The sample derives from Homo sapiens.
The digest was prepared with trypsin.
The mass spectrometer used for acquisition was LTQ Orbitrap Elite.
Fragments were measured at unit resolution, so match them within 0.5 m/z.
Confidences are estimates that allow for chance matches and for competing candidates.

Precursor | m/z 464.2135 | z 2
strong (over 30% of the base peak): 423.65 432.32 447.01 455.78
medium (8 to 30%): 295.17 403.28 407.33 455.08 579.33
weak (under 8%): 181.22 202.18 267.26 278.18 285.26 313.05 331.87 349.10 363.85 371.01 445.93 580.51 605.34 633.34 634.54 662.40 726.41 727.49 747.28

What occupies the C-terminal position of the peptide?
R = arginine.

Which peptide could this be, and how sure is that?
NSM(+15.99)FHNR(+6.02)
Posterior probability: 99%

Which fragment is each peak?
181.22 y1 | 202.18 b2 | 295.17 y2 | 349.10 b3 | 363.85 y5^2 | 407.33 y6^2 | 432.32 y3 | 455.08 precursor-H2O^2 | 579.33 y4 | 580.51 y4 13C | 605.34 a5 | 633.34 b5 | 634.54 b5 13C | 726.41 y5 | 727.49 y5 13C | 747.28 b6

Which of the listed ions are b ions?
b2, b3, b5 and b6.

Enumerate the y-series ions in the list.
y1, y2, y3, y4, y5 and y6.